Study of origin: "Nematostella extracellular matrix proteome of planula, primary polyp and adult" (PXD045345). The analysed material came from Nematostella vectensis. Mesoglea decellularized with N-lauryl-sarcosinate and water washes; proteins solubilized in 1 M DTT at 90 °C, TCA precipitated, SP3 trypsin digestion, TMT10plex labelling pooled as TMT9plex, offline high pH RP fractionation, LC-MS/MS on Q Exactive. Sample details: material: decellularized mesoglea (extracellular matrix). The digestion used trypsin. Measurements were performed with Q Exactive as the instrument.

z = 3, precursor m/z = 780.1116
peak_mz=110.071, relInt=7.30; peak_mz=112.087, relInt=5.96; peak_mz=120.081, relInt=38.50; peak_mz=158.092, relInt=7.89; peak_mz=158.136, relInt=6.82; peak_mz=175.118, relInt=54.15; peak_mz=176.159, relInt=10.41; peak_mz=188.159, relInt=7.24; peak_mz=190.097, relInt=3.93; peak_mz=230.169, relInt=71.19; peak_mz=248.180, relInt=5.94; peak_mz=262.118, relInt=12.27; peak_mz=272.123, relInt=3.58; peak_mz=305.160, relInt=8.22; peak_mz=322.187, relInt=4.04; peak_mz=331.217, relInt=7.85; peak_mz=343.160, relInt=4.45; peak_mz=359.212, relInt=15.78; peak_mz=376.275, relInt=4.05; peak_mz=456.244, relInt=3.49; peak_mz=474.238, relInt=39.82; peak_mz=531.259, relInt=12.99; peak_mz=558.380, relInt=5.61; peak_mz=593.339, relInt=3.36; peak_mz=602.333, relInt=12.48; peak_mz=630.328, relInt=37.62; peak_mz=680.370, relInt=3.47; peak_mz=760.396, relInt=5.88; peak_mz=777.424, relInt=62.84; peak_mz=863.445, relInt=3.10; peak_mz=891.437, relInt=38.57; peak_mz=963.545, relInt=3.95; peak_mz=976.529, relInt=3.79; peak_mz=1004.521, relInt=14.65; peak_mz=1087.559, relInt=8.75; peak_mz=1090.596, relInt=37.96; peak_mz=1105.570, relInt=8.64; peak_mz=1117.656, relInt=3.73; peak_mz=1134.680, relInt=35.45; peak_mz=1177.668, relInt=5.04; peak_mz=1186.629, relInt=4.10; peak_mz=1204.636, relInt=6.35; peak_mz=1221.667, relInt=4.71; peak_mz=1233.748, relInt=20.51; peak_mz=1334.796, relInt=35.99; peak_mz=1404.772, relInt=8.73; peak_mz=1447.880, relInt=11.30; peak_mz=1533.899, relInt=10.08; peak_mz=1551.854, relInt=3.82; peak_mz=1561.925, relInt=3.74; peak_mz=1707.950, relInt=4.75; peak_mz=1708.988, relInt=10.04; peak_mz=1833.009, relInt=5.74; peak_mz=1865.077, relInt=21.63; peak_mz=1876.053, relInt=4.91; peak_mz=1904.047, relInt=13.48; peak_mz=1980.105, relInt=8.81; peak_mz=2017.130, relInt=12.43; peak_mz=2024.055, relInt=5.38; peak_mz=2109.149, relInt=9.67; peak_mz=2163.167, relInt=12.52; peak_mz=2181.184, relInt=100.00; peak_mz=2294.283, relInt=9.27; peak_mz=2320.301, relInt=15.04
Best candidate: (tmt)-EDGVFNITVK(tmt)PSSALFR
Posterior probability: 0.99
Modifications: a TMT 6/10/11-plex tag on the N-terminus and a TMT 6/10/11-plex tag on K10; Elemental formula: C101[13C]8H174N24[15N]2O30; Theoretical neutral mass: 2337.3098 Da; Protein: GMP synthase (glutamine-hydrolyzing) (NEMVEDRAFT_v1g191624, A7SNA7); Location: 133-149; Precursor neutral mass: 2337.313 Da; Residues whose order the peaks leave open: F5-N6
Fragment matches: {"y1": 175.118, "y2": 322.187, "y5": 593.339, "y6": 680.370, "y7": 777.424, "y8": 1134.680, "y9": 1233.748, "y10": 1334.796, "y11": 1447.880, "y13": 1708.988, "y15": 1865.077, "y16": 1980.105, "b1": 359.212, "b2": 474.238, "b3": 531.259, "b4": 630.328, "b6": 891.437, "b7": 1004.521, "b8": 1105.570, "b9": 1204.636, "b13": 1833.009, "b14": 1904.047, "b15": 2017.130, "y1-NH3": 158.092, "y2-NH3": 305.160, "y7-NH3": 760.396, "y8-NH3": 1117.656, "b8-H2O": 1087.559, "b9-H2O": 1186.629, "a1": 331.217, "a4": 602.333, "a6": 863.445, "a7": 976.529, "a14": 1876.053, "internal-FN": 262.118, "internal-DGV": 272.123, "internal-PSSA": 343.160, "internal-PSSAL": 456.244, "internal-TVK(tmt)": 558.380, "immonium R-NH3": 112.087, "immonium F": 120.081, "intact tag": 230.169}